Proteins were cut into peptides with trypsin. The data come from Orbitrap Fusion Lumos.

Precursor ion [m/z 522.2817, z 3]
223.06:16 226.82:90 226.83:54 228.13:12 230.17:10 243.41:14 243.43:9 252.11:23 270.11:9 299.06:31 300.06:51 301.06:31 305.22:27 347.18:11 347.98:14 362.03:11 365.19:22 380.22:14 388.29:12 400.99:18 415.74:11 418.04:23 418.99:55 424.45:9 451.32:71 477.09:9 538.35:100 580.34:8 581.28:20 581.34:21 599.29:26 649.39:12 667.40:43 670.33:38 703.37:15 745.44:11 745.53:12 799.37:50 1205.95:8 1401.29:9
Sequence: HNISFAEVESK(+304.21), probability 0.99
Elemental formula: C63[13C]7H110N16[15N]2O22
Mass error: +1.0 ppm
Explained intensity: 44%
Cleavages seen: 8 of 10
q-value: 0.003
Order not fixed by the main ion series: H1-N2, S4-F5
Assignments:
  451.32 y1+
  538.35 y2+
  667.40 y3+
  252.11 b2+
  365.19 b3+
  599.29 b5+
  670.33 b6+
  799.37 b7+
  649.39 y3-H2O+
  347.18 b3-H2O+
  581.28 b5-H2O+
  228.13 NI internal
  305.22 cleaved tag